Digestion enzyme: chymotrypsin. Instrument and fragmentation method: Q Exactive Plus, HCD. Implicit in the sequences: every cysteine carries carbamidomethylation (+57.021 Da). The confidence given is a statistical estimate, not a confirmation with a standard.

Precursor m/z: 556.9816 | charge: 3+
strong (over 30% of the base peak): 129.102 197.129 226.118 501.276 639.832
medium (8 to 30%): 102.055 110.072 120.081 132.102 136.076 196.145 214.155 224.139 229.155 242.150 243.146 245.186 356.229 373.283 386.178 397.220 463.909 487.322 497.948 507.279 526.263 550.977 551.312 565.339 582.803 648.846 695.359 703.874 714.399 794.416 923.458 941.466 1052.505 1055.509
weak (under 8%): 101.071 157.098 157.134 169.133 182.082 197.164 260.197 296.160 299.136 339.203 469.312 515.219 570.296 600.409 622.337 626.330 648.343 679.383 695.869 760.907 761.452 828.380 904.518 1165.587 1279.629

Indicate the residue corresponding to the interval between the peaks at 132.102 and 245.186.
Taking the difference yields 113.084, in agreement with leucine or isoleucine (L/I), residue mass 113.084.

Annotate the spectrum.
101.071 -> a1, 102.055 -> immonium E, 132.102 -> y1, 214.155 -> a2, 224.139 -> b2-H2O, 242.150 -> b2, 243.146 -> internal-NK, 245.186 -> y2, 296.160 -> b3-NH3, 356.229 -> internal-LNK, 373.283 -> y3, 386.178 -> internal-RND, 397.220 -> b7-H2O++, 469.312 -> y4-H2O, 487.322 -> y4, 515.219 -> internal-RNDE, 526.263 -> b9-H2O++, 550.977 -> p-H2O+++, 551.312 -> p-NH3+++, 582.803 -> b10-H2O++, 600.409 -> y5, 622.337 -> y10++, 639.832 -> b11-H2O++, 679.383 -> b6-NH3, 703.874 -> b12-H2O++, 714.399 -> y12++, 760.907 -> b13-NH3++, 794.416 -> b7-NH3, 923.458 -> b8-NH3, 1052.505 -> b9-NH3, 1165.587 -> b10-NH3, 1279.629 -> b11-NH3

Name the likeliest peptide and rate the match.
QLAIRNDEELNKLL
Probability correct: 99%

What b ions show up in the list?
b2.

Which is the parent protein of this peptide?
Histone H2A type 1-A (H2AC1, Q96QV6), residues 85 to 98 (other genes whose proteins hold it: 11).

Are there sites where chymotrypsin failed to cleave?
3, C-terminal to L2, L10 and L13.

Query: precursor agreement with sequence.
Calc. m/z 556.9808, error +1.4 ppm.